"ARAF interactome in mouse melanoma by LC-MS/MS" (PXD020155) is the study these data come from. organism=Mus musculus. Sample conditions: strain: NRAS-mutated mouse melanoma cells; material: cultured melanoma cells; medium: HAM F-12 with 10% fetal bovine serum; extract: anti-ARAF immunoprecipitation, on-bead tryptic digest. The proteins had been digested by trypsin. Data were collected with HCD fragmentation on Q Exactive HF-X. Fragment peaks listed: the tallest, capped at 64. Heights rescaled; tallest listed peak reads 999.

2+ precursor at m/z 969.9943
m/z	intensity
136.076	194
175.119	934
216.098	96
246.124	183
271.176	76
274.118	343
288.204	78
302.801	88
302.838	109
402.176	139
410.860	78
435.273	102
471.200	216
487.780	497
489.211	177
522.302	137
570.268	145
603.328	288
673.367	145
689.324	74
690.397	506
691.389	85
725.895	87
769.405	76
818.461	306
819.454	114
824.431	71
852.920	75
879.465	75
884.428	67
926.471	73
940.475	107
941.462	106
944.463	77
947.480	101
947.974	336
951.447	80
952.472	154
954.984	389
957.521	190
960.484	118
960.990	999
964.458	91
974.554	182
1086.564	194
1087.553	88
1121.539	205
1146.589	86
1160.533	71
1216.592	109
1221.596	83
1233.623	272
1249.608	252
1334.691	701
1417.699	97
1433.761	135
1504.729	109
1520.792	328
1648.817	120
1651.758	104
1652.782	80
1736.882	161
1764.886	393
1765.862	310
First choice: SWQSVTFERQPASFIR
Probability: 99%
Modifications: none
Cleavages seen: 12 of 15
Protein: BTB/POZ domain-containing protein 9 (Btbd9, Q8C726)
Precursor neutral mass: 1937.974 Da
Fragment annotation: 175.12 [y1] | 216.10 [internal QS] | 246.12 [a2] | 271.18 [y2-17] | 274.12 [b2] | 288.20 [y2] | 402.18 [b3] | 435.27 [y3] | 471.20 [b4-18] | 487.78 [y8^2] | 489.21 [b4] | 522.30 [y4] | 570.27 [b5-18] | 673.37 [y6-17] | 689.32 [b6] | 690.40 [y6] | 725.90 [y12^2] | 769.41 [y13^2] | 818.46 [y7] | 824.43 [y14-18^2] | 926.47 [y15^2] | 957.52 [y8-17] | 960.99 [precursor-18^2] | 974.55 [y8] | 1086.56 [y9-17] | 1121.54 [b9] | 1221.60 [a10] | 1233.62 [y10-17] | 1249.61 [b10] | 1334.69 [y11-17] | 1417.70 [b12] | 1433.76 [y12-17] | 1504.73 [b13] | 1520.79 [y13-17] | 1648.82 [y14-17] | 1651.76 [b14] | 1736.88 [a15] | 1764.89 [b15]